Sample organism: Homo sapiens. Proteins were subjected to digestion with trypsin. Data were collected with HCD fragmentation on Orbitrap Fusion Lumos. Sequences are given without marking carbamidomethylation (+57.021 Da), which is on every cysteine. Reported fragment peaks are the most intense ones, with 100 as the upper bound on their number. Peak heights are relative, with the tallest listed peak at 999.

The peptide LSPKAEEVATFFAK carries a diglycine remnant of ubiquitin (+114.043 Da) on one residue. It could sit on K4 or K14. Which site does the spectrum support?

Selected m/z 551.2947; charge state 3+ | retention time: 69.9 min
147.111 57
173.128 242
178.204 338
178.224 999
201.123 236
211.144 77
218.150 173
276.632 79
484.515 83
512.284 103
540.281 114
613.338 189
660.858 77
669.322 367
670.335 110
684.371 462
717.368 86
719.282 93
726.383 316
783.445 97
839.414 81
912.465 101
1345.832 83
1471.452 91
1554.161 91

Compatible with y2 at 218.150, y5 at 613.338 and y6 at 684.371: K4. Not compatible: K14. Localized to K4: LSPK[GG]AEEVATFFAK.

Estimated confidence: very strong
Ions assigned: y1 (147.111); a2 (173.128); b2 (201.123); y2 (218.150); y4 (512.284); y5 (613.338); int(PK[GG]AEE) (669.322); y6 (684.371); y12-H2O^2 (717.368); y12^2 (726.383); y7 (783.445); y8 (912.465)